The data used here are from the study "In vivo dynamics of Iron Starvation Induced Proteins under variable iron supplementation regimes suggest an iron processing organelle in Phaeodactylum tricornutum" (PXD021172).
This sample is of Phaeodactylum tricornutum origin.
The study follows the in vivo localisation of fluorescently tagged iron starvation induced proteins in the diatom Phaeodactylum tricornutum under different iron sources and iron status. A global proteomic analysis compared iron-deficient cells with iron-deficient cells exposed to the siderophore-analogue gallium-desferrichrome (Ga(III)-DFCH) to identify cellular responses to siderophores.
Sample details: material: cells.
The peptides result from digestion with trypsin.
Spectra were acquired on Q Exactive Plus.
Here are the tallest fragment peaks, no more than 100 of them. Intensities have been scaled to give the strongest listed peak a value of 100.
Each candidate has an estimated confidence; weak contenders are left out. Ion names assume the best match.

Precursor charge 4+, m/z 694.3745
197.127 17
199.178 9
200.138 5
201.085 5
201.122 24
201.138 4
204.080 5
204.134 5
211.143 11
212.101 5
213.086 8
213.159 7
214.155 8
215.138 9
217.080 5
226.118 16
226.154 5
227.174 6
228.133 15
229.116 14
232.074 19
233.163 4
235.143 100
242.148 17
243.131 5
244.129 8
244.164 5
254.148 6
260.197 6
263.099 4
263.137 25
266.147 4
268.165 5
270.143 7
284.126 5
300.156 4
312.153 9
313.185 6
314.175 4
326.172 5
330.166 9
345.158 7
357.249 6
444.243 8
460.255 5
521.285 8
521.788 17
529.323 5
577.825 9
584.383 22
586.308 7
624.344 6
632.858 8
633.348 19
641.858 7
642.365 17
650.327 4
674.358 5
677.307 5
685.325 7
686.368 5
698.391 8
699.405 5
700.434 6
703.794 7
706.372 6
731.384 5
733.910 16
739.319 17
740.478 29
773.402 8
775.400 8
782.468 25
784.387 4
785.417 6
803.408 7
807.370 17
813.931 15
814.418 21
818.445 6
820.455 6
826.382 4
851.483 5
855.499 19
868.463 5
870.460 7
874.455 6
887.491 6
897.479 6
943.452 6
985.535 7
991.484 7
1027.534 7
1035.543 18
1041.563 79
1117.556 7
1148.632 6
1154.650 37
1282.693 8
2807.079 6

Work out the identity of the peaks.
260.197  y2
357.249  y3
584.383  y5
740.478  y7
855.499  y8
1041.563  y10
521.285  y10++
1154.650  y11
577.825  y11++
1282.693  y12
641.858  y12++
698.391  y13++
733.910  y14++
813.931  y15++
870.460  y16++
263.137  b2
706.372  b6
1035.543  b9
1148.632  b10
632.858  y12-H2O++
633.348  y12-NH3++
235.143  a2
201.122  int VT
204.080  int C[+57.0215]A-CO
211.143  int PI
213.159  int VL
214.155  int LQ-CO
215.138  int LE-CO
217.080  int TD
228.133  int GVA
232.074  int C[+57.0215]A
242.148  int LQ
243.131  int LE
244.129  int DK
300.156  int IGE
312.153  int LES-H2O
313.185  int ALQ
330.166  int LES
345.158  int LC[+57.0215]A
444.243  int VTDK

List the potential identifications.
YVTDKVLESLC[+57.0215]ALQIGEDGVARPIK
Chance of being right: 99%

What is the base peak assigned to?
Peak m/z 235.143 -> a2: the first 2 residues (YV), charge 1+, minus CO.

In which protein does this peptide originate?
Uncharacterized protein (PHATRDRAFT_43205, B7FQZ6), residues 381 to 405.

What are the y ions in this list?
y2, y3, y5, y7, y8, y10, y11, y12, y13, y14, y15 and y16.

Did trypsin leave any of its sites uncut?
Missed after K5; count 1.